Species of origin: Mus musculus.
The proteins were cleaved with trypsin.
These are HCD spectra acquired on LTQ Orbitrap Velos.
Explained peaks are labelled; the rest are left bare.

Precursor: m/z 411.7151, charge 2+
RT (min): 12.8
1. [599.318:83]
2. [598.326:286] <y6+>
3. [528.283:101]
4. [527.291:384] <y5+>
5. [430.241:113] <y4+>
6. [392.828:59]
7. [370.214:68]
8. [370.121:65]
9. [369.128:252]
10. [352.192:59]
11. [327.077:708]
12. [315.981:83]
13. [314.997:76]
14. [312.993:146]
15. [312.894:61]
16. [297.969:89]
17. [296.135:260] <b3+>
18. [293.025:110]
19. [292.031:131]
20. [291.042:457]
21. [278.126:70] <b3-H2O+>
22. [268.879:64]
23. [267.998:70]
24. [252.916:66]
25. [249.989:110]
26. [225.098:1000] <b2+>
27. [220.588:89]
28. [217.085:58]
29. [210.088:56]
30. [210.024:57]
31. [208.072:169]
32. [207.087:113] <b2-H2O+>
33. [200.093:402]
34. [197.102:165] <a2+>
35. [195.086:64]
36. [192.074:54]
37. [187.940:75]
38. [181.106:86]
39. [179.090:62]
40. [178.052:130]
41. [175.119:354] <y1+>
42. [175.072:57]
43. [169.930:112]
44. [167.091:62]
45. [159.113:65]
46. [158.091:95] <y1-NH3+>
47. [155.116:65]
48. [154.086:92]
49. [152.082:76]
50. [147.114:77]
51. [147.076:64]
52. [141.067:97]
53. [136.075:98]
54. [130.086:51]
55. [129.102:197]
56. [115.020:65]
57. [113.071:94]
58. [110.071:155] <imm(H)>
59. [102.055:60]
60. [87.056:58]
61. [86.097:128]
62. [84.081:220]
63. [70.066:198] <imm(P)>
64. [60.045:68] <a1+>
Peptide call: SHAPPGTR - probable
Molecular formula: C34H55N13O11 | Monoisotopic mass: 821.4144 Da | Precursor mass error: +1.5 ppm | Bond coverage: 4 of 7 | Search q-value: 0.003 | Source protein: Protein bassoon (Bsn, O88737) | Residues: 1856-1863 | Protein's organism: Mus musculus | Neutral mass: 821.416 Da | Order not shown by the fragments: S1-H2, P5-T7